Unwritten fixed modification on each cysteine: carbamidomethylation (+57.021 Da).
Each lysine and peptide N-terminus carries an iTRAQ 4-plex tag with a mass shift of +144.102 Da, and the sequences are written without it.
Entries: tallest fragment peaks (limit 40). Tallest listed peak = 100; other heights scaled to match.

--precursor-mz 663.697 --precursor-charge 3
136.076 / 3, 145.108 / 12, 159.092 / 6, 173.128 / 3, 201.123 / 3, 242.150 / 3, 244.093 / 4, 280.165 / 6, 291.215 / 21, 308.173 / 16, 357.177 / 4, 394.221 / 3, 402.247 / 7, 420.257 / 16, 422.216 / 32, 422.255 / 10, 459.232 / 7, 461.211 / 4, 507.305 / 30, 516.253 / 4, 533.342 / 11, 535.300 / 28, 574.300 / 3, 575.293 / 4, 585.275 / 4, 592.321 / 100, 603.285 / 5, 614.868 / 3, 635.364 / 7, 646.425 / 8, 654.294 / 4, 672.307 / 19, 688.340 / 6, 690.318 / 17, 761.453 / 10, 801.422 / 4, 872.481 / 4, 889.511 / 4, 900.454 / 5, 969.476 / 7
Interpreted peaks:
y1 +K 291.215
y2 +E 420.257
y3 +I 533.342
y4 +L 646.425
y5 +D 761.453
y6 +Q 889.511
b3 +AQD 459.232
b4 +G 516.253
b5 +S 603.285
b6 +S 690.318
b8 +PL 900.454
y2-H2O 402.247
y6-NH3 872.481
b5-H2O 585.275
b6-H2O 672.307
b9-H2O 969.476
a5 575.293
internal LQD 357.177
whole tag 145.108
Assignment: AQDGSSPLSLQDLIEK
Posterior probability: 99%
Lower-ranked matches: none
Modified residues: only the fixed ones | Formula: C80[13C]6H145N21[15N]2O30 | Matched intensity: 38% | From protein: Protein transport protein Sec31A (Sec31a, Q3UPL0) | Location: 707-722 | Species: Mus musculus | Neutral mass: 1988.069 Da | Order taken from the database: A1-D3, P7-L8, S9-L10

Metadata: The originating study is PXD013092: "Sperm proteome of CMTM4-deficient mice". The origin of the sample is Mus musculus. Recorded for this sample: material: sperm; itraq mix: Cmtm4 knockout and wild type. Digest: trypsin. Note that the instrument was Q Exactive.